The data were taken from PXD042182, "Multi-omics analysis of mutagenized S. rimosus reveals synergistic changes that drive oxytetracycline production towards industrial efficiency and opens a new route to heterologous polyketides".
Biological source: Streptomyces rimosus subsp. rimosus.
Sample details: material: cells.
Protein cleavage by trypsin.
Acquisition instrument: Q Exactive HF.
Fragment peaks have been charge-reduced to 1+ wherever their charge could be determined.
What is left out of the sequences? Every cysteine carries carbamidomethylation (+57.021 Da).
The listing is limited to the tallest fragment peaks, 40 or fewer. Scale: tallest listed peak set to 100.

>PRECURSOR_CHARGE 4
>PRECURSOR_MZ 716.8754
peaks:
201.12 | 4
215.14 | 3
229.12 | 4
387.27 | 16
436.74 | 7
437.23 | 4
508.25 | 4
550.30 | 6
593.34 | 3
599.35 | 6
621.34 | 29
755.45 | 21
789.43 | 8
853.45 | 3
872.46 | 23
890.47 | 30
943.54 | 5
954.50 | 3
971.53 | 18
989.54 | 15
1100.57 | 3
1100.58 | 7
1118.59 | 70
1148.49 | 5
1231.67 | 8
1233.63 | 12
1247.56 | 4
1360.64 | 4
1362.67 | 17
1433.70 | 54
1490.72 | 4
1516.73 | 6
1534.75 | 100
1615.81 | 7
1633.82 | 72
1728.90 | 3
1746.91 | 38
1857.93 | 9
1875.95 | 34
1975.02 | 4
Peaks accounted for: y3 +LVR at 387.27, y5 +PD at 599.35, y6 +R at 755.45, y8 +TD at 971.53, y10 +DF at 1233.63, y11 +E at 1362.67, y12 +A at 1433.70, y13 +T at 1534.75, y14 +V at 1633.82, y16 +EL at 1875.95, y17 +V at 1975.02, b5 at 550.30, b6 +A at 621.34, b8 +PA at 789.43, b9 +T at 890.47, b10 +V at 989.54, b11 +E at 1118.59, b12 +L at 1231.67, b17 at 1746.91, y7-NH3 at 853.45, y8-NH3 at 954.50, y9-H2O at 1100.58, y13-H2O at 1516.73, y14-H2O at 1615.81, y16-H2O at 1857.93, b9-H2O at 872.46, b9-H2O^2 at 436.74, b11-H2O at 1100.57, a6 at 593.34, internal TV at 201.12, internal VE at 229.12
Proposed peptides:
#1 LGEHLAPATVELVTAEDFTDRPDLVR (0.99)
Mods: none | Molecular formula: C126H202N34O42 | Calculated mass: 2863.4716 Da | Backbone bonds with an ion: 16 of 25 | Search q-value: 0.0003 | Source protein: Proline--tRNA ligase (proS1, A0ABY3YXE9) | Species: Streptomyces rimosus | Precursor neutral mass: 2863.472 Da | Order taken from the database: L1-L5, P7-A8, T19-D20, P22-D23, L24-R26